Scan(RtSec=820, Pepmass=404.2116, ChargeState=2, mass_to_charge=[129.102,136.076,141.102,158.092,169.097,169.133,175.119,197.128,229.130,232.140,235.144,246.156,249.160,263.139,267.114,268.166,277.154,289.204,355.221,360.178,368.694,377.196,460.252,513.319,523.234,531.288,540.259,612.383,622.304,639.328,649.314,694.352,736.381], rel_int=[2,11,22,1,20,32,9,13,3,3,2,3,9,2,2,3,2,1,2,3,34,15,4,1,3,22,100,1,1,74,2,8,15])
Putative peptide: APVYMAR
Chance of being right: 0.99
Modifications: none; Source protein: Peptidase M23 (Amuc_0391, B2UNB8); Taxon: Akkermansia muciniphila; Observed mass: 806.409 Da; Termini: one end was not made by the enzyme
Fragment assignments:
y1: 175.12
y2: 246.16
y3: 377.20
y4: 540.26
y5: 639.33
y6: 736.38
y6++: 368.69
b2: 169.10
b3: 268.17
y1-NH3: 158.09
y2-NH3: 229.13
y4-NH3: 523.23
y5-NH3: 622.30
y6-NH3++: 360.18
a2: 141.10
internal-PV-CO: 169.13
internal-PV: 197.13
internal-VY-CO: 235.14
internal-VY: 263.14
imm(Y): 136.08

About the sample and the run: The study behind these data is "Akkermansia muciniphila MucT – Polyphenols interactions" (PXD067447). organism=Akkermansia muciniphila ATCC BAA-835. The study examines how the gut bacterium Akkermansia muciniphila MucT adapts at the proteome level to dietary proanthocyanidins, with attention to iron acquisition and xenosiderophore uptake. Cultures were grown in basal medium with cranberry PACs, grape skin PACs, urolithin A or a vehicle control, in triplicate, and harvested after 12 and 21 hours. Sample details: strain: MucT (ATCC BAA-835); material: cells; medium: basal medium; treatment: vehicle control; time: 21 h. Proteins were proteolysed with trypsin. Data were collected with HCD fragmentation on Orbitrap Exploris 480.